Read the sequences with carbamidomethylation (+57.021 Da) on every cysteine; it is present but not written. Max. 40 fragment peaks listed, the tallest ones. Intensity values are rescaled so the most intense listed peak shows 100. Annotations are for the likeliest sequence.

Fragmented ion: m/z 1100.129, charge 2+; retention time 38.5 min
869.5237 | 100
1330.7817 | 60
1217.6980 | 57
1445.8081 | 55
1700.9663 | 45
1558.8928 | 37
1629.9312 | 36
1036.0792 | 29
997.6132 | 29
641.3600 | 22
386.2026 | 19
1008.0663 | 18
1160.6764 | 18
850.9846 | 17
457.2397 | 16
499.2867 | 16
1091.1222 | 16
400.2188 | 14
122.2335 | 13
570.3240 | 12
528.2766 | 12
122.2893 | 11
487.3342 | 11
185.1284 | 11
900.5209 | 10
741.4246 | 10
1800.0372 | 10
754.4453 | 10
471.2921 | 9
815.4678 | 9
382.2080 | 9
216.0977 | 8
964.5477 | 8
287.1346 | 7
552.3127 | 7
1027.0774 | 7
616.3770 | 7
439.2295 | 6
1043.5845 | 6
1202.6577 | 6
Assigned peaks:
487.3342,y4
616.3770,y5 +E
869.5237,y8 +PGV
997.6132,y9 +K
1160.6764,y10 +Y
1217.6980,y11 +G
1330.7817,y12 +L
1445.8081,y13 +D
1558.8928,y14 +L
1629.9312,y15 +A
815.4678,y15(2+)
1700.9663,y16 +A
850.9846,y16(2+)
1800.0372,y17 +V
900.5209,y17(2+)
964.5477,y18(2+) +Q
1008.0663,y19(2+) +S
1043.5845,y20(2+) +A
185.1284,b2 +IA
400.2188,b4 +SQ
499.2867,b5 +V
570.3240,b6 +A
641.3600,b7 +A
754.4453,b8 +L
1027.0774,b20(2+)
382.2080,b4-H2O
552.3127,b6-H2O
471.2921,a5
1091.1222,precursor-H2O(2+)
216.0977,internal SQ
287.1346,internal ASQ
386.2026,internal ASQV
Candidate: IASQVAALDLGYKPGVEAIRK 99%
Elemental formula: C99H167N27O29; Calculated monoisotopic mass: 2198.2423 Da; Explained intensity: 87%; From protein: NADH-ubiquinone oxidoreductase 75 kDa subunit, mitochondrial (NDUFS1, P28331); Observed mass: 2198.243 Da; Order not shown by the fragments: P14-V16, A18-R20

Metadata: Sample source (organism): Homo sapiens. Sample details: material: right atrium biopsy; clinical group: mitral valve regurgitation; fraction: 5. Protein digestion was performed with trypsin. Instrument used: Q Exactive. Fragmentation used: HCD.